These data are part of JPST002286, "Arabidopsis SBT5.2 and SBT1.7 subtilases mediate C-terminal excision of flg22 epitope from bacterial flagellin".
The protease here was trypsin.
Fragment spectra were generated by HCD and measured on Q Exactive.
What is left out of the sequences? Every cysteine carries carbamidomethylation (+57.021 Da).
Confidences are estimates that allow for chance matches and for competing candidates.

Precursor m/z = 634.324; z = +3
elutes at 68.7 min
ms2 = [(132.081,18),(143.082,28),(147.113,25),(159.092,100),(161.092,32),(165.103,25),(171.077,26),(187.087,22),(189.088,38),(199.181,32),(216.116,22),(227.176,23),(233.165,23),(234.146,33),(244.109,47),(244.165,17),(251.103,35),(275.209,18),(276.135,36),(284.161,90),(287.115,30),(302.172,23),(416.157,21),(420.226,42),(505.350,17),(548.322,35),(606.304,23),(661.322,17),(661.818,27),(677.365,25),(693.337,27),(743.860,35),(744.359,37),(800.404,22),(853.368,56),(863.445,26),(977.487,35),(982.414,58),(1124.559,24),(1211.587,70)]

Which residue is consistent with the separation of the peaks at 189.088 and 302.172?
Delta = 113.084; match: leucine or isoleucine (L/I) (residue mass 113.084).

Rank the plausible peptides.
1. STLLFQSFNWESWKK	high

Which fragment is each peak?
- imm(W), 159.092
- b(3)-H2O, 284.161
- y(9), 1211.587
- b(2), 189.088
- y(11) 2+ 13C, 744.359
- internal FQ, 276.135
- y(4), 548.322
- y(7), 977.487
- y(11) 2+, 743.860
- internal LL-CO, 199.181
- a(2), 161.092
- y(10)-NH3 2+, 661.818
- y(6), 863.445
- b(2)-H2O, 171.077
- y(1), 147.113
- y(5), 677.365
- y(8), 1124.559
- y(9) 2+, 606.304
- internal LL, 227.176
- b(3), 302.172
- y(12) 2+, 800.404
- y(2), 275.209
- y(10)-H2O 2+, 661.322